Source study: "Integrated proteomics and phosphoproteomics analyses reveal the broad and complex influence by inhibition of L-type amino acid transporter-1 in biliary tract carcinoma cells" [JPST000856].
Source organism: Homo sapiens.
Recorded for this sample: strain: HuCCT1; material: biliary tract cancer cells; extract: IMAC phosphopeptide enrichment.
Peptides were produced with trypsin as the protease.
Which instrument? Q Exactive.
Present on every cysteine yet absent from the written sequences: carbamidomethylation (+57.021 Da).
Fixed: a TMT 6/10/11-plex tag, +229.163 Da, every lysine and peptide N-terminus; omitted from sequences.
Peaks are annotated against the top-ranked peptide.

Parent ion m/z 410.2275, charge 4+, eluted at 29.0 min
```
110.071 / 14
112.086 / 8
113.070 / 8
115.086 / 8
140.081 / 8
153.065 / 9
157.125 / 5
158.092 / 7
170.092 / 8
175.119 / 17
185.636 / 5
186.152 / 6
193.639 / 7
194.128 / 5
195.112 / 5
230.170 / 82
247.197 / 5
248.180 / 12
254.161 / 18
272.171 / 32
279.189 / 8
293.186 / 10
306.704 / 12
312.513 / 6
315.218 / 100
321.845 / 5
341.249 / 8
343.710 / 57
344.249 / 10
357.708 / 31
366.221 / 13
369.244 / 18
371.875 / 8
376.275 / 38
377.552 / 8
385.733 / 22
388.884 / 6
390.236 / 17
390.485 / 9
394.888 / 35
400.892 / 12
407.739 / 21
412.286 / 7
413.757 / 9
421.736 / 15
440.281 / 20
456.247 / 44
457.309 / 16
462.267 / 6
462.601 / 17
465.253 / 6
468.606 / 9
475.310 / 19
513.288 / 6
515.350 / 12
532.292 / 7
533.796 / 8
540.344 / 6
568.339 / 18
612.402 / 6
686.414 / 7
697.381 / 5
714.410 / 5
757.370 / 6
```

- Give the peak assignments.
  315.218 [y3^2], 230.170 [whole tag], 456.247 [b6-H3PO4^2], 376.275 [y1], 357.708 [b4^2], 385.733 [precursor-H3PO4^4], 440.281 [b2-NH3], 568.339 [b3-NH3], 457.309 [b2], 421.736 [b5^2], 515.350 [y2-NH3], 306.704 [y3-NH3^2], 293.186 [b3^2], 413.757 [y5-H3PO4^2], 112.086 [imm(R-NH3)], 686.414 [a4], 193.639 [b1^2], 612.402 [y3-NH3], 714.410 [b4], 697.381 [b4-NH3]

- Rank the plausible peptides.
  RAQEQS(ph)PRK
Confidence: almost certain